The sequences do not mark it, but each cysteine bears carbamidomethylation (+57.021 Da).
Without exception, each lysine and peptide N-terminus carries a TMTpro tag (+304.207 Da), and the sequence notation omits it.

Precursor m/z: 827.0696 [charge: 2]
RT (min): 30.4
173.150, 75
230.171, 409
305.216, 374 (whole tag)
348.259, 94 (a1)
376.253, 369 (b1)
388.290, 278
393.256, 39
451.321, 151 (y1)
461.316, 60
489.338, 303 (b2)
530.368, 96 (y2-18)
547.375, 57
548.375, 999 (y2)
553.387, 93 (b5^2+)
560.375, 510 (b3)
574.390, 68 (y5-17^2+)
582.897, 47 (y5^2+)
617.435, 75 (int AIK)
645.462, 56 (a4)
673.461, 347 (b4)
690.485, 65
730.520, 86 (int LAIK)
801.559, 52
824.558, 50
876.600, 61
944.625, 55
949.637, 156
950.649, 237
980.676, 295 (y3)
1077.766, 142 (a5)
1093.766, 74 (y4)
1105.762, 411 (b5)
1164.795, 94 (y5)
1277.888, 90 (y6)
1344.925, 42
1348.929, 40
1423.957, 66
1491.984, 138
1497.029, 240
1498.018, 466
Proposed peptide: ALAIKPK 0.99
Mods: only the fixed ones
Elemental formula: C59[13C]21H140N12[15N]6O17
Theoretical neutral mass: 1652.1170 Da
Precursor mass error: +4.6 ppm
Share of listed intensity explained: 65%
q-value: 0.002
From protein: Armadillo repeat-containing protein 10 (Armc10, Q9D0L7)
Residues: 299-305
Species: Mus musculus
Precursor neutral mass: 1652.125 Da

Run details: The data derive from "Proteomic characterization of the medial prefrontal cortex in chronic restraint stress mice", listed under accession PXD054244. The sample was taken from Mus musculus. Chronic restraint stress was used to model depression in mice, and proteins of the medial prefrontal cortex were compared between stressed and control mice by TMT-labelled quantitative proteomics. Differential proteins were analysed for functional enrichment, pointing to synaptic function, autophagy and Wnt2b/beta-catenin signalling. Recorded for this sample: material: medial prefrontal cortex. The peptides come from proteins digested with trypsin. Acquired on Orbitrap Fusion Lumos.